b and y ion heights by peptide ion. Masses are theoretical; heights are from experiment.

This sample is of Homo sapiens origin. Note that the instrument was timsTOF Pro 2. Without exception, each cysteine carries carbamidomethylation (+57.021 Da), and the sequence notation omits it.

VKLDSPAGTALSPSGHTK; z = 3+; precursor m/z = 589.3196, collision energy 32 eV
626.33/100 "y6"
826.44/69 "y8"
713.36/62 "y7"
769.89/58 "y16^2+"
529.27/52 "y5"
313.67/51 "y6^2+"
543.31/51 "b5"
1053.59/48 "b11"
940.51/46 "b10"
768.43/41 "b8"
897.48/34 "y9"
713.35/32 "y15^2+"
1140.63/30 "b12"
869.47/29 "b9"
998.53/24 "y10"
449.24/5 "y9^2+"

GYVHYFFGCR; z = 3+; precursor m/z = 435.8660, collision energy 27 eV
686.31/100 "y5"
392.17/69 "y3"
620.28/61 "b5"
539.24/57 "y4"
849.37/55 "y6"
335.15/50 "y2"
457.22/48 "b4"
493.72/44 "y7^2+"
767.35/44 "b6"
986.43/26 "y7"

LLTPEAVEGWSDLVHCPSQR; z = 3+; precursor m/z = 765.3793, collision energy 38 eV
487.26/100 "y4"
785.86/97 "y13^2+"
983.96/80 "y17^2+"
721.34/78 "y12^2+"
625.36/71 "b6"
328.22/69 "b3"
870.91/65 "y15^2+"
647.29/62 "y5"
227.18/61 "b2"
1034.48/57 "y18^2+"
554.32/56 "b5"
935.43/54 "y16^2+"
784.35/54 "y6"
835.39/46 "y14^2+"
1198.56/39 "y10"
996.50/32 "y8"
996.48/27 "b18^2+"
1570.71/24 "y13"
1441.66/15 "y12"
883.42/14 "y7"
692.82/7 "y11^2+"

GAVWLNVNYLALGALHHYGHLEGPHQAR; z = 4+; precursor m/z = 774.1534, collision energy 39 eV
1039.05/100 "y19^2+"
890.44/69 "y16^2+"
522.77/61 "y9^2+"
982.50/54 "y18^2+"
1101.55/54 "y10"
769.87/50 "y13^2+"
228.13/48 "b3"
551.28/46 "y10^2+"
854.45/46 "b8"
1177.60/45 "y21^2+"
861.93/44 "y15^2+"
1120.58/43 "y20^2+"
1284.15/43 "y23^2+"
740.41/41 "b7"
527.30/41 "b5"
632.81/40 "y11^2+"
414.21/38 "b4"
454.24/38 "y8^2+"
826.41/35 "y14^2+"
794.39/33 "y7"
701.34/33 "y12^2+"
946.98/32 "y17^2+"
1401.68/31 "y12"
608.33/29 "y5"
641.34/28 "b6"
665.35/28 "y6"
907.47/28 "y8"
374.21/26 "y3"
1340.70/24 "y24^2+"
1017.52/21 "b9"
1538.74/19 "y13"

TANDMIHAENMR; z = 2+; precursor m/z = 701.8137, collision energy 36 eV
757.34/100 "y6"
287.14/70 "b3"
1001.47/66 "y8"
402.16/57 "b4"
420.20/57 "y3"
1116.49/52 "y9"
870.43/43 "y7"
620.28/39 "y5"
783.35/38 "b7"
646.29/34 "b6"
983.43/30 "b9"